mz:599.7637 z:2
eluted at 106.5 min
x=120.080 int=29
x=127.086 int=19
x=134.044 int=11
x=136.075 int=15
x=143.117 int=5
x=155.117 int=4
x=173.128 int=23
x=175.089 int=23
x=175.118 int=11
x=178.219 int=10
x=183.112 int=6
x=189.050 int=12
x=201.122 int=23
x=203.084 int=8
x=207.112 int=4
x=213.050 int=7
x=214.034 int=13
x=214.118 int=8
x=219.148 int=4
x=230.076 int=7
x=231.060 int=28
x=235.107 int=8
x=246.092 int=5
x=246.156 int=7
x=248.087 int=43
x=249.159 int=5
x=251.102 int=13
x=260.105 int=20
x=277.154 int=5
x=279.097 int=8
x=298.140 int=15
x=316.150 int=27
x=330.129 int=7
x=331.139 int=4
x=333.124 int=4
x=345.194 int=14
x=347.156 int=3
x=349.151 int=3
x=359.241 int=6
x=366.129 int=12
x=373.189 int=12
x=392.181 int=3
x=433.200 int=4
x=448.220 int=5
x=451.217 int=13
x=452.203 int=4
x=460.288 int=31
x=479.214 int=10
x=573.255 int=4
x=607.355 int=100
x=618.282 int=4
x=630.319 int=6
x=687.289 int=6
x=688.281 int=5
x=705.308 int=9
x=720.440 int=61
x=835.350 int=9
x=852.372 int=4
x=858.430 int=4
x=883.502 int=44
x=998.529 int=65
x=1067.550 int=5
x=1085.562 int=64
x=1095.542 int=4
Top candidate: AMGIMNSFVND
Posterior probability: 99%
Close rivals: none
Calculated monoisotopic mass: 1197.5158 Da
Explained intensity: 27%
Cleavages seen: 7 of 10
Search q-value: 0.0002
Measured neutral mass: 1197.513 Da
Termini: one end was not made by the enzyme
Residues the ladder does not order: A1-M2, M5-S7
Fragment matches:
y_1: 134.044
y_2: 248.087
y_3: 347.156
b_2: 203.084
b_3: 260.105
b_4: 373.189
b_7: 705.308
b_8: 852.372
y_2-H2O: 230.076
y_2-NH3: 231.060
y_3-NH3: 330.129
b_7-H2O: 687.289
b_7-NH3: 688.281
b_8-NH3: 835.350
a_2: 175.089
a_4: 345.194
int. NSF-H2O: 331.139
int. MNS: 333.124
int. NSF: 349.151
int. NSFV: 448.220
immonium F: 120.080

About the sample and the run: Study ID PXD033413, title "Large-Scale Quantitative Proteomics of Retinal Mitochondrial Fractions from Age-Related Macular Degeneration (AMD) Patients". The specimen is from Homo sapiens. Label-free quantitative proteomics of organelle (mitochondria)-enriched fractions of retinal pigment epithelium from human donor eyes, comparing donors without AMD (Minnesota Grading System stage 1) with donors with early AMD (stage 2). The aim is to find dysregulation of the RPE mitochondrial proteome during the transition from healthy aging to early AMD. The sample: material: retinal pigment epithelium, organelle-enriched fraction; clinical group: early AMD (Minnesota Grading System stage 2). The protease here was trypsin. Source instrument: Orbitrap Fusion Lumos.